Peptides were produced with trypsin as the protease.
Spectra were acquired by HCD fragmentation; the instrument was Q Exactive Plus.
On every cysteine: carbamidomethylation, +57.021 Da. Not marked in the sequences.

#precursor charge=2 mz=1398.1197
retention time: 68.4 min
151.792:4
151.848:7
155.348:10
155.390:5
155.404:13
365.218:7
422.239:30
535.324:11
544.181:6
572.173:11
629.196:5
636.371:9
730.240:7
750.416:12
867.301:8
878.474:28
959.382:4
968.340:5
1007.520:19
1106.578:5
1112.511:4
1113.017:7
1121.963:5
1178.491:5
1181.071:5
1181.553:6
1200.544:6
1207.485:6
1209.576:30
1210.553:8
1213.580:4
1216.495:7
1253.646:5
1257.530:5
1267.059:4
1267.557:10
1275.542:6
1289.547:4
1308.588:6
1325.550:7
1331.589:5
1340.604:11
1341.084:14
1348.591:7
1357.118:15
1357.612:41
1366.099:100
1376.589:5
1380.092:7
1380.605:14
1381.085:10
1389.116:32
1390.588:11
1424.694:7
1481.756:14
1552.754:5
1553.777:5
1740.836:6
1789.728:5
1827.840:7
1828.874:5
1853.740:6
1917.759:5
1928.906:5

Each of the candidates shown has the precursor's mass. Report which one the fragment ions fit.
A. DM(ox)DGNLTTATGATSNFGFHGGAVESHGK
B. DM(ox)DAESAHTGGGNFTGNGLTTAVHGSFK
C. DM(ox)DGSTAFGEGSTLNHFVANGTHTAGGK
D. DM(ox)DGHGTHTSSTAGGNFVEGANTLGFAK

Final answer: D, DM(ox)DGHGTHTSSTAGGNFVEGANTLGFAK. Matched b and y ions per candidate: 3 for A, 2 for B, 3 for C and 25 for D.

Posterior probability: 0.99
Fragment annotation: y3 +FAK = 365.218, y4 +G = 422.239, y5 +L = 535.324, y6 +T = 636.371, y7 +N = 750.416, y9 +GA = 878.474, y10 +E = 1007.520, y11 +V = 1106.578, y12 +F = 1253.646, y14 +GN = 1424.694, y15 +G = 1481.756, y16 +A = 1552.754, y18 +ST = 1740.836, y20 +TS = 1928.906, y24++ = 1181.071, y25++ +G = 1209.576, y27++ +M(ox)D = 1340.604, b5 = 572.173, b6 +G = 629.196, b7 +T = 730.240, b8 +H = 867.301, b9 +T = 968.340, b19 = 1917.759, b19++ = 959.382, b26++ = 1289.547, y27-H2O++ = 1331.589, b23-H2O++ = 1121.963, b24-H2O++ = 1178.491, b25-NH3++ = 1207.485, a5 = 544.181, p-H2O++ = 1389.116